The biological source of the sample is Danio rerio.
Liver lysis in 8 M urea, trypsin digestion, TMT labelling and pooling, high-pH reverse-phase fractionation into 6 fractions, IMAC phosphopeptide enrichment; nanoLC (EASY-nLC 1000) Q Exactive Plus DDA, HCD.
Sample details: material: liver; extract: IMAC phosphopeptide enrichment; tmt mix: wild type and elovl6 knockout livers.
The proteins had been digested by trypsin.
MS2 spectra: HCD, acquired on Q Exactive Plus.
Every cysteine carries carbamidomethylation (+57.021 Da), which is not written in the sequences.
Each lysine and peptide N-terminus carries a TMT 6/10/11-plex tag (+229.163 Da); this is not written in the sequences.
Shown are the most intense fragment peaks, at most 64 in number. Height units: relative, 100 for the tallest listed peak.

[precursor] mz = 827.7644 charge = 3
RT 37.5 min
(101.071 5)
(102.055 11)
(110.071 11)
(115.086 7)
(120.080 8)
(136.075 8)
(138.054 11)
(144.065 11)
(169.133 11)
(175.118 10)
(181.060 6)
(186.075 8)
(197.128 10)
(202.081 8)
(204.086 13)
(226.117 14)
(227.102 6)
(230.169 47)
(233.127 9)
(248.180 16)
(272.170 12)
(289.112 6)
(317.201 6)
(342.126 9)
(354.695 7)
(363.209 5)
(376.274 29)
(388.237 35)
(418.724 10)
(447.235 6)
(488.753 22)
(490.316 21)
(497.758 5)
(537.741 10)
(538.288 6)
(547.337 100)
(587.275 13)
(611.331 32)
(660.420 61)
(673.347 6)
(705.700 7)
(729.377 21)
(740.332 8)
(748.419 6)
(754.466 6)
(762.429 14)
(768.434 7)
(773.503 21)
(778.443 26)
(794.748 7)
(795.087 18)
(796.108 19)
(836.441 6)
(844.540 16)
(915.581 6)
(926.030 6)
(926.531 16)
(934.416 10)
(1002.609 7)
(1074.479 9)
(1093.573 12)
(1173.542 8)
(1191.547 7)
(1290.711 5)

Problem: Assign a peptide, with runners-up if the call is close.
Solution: SAPGS[+79.9663]PQGTVSNSSAAILGNK (confidence 0.99)

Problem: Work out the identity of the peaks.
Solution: imm(Q) at 101.071 | int. SN at 202.081 | int. PQ at 226.117 | intact tag at 230.169 | int. SNS at 289.112 | b1 at 317.201 | y1 at 376.274 | b2 at 388.237 | y2 at 490.316 | y3 at 547.337 | b5-H3PO4 at 611.331 | y4 at 660.420 | y5 at 773.503 | b7-H3PO4 at 836.441 | y6 at 844.540 | y7 at 915.581 | b7 at 934.416 | y8 at 1002.609 | b9-H2O at 1074.479 | b10-H3PO4 at 1093.573 | b10-H2O at 1173.542 | b10 at 1191.547 | y11 at 1290.711

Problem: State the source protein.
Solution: Cingulin-like 1 (cgnl1, F1R1I5), residues 461 to 481.

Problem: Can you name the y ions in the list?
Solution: y1, y2, y3, y4, y5, y6, y7, y8 and y11.

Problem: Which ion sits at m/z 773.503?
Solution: At m/z 773.503 the ion is y5, which denotes the last 5 residues (ILGNK), charge 1+.

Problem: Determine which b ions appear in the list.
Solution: b1, b2, b7 and b10.